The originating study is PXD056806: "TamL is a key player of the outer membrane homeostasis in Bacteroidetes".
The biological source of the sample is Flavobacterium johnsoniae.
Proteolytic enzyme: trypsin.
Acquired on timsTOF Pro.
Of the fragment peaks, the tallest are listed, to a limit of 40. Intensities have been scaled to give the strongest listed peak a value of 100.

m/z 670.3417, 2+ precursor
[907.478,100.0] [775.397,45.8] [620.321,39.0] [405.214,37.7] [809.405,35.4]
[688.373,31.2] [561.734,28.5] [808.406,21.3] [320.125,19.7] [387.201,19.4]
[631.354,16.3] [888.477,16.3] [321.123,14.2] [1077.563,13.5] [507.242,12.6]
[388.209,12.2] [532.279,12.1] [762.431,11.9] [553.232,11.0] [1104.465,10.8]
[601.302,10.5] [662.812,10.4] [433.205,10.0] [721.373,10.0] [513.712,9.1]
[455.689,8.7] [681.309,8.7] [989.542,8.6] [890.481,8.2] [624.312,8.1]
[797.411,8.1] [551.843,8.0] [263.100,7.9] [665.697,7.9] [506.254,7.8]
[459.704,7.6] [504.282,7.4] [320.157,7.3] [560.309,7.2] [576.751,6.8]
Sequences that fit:
  FDGIVSTITSN[Deamidated]GK [75%]
  another sequence or form [25%]
Neutral mass: 1338.669 Da
Annotation: 507.242 [y5], 620.321 [y6 +I], 721.373 [y7 +T], 808.406 [y8 +S], 907.478 [y9 +V], 1077.563 [y11 +GI], 263.100 [b2 +FD], 320.125 [b3 +G], 433.205 [b4 +I], 532.279 [b5 +V], 601.302 [b6-H2O], 405.214 [a4], 504.282 [a5]